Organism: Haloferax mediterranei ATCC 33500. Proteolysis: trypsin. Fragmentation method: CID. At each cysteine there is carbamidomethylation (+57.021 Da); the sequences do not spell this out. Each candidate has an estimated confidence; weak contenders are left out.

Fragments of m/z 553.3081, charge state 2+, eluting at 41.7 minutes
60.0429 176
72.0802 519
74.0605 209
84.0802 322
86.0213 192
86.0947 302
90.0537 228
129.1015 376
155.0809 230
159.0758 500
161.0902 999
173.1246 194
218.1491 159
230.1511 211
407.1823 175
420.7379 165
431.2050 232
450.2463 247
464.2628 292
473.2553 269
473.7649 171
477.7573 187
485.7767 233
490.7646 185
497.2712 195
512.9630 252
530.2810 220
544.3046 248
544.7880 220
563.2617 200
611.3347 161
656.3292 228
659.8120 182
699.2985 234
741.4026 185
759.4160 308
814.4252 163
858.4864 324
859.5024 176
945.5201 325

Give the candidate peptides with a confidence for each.
TKVTLSEVSAA
How sure: very strong

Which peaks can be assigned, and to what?
immonium S (60.0429), immonium V (72.0802), a1 (74.0605), immonium K-NH3 (84.0802), immonium L/I (86.0947), y1 (90.0537), int SA (159.0758), y2 (161.0902), b2 (230.1511), b8-H2O++ (420.7379), b9-H2O++ (464.2628), b9++ (473.2553), parent-H2O++ (544.3046), parent-NH3++ (544.7880), y6 (563.2617), b7-H2O (741.4026), b7 (759.4160), b8 (858.4864), b9 (945.5201)

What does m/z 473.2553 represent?
Identity of m/z 473.2553: b9++ - the first 9 residues (TKVTLSEVS), charge 2+.